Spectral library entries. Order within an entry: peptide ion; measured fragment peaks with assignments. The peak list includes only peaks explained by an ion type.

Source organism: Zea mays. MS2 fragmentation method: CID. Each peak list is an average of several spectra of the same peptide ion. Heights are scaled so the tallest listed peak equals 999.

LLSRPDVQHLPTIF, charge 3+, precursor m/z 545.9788
279.166	62	y2
477.265	80	y4
523.783	685	b9^2+
580.324	805	b10^2+
628.851	116	b11^2+
670.368	855	b12-H2O^2+
679.373	999	b12^2+
682.379	112	b6
683.372	73	b6 M+1
705.371	161	y12^2+
726.909	244	b13-H2O^2+
735.915	192	b13^2+
761.912	100	y13^2+
781.449	92	b7
881.506	52	a8
909.503	472	b8
1046.558	158	b9
1131.652	37	a10
1159.646	227	b10
Match confidence: 99%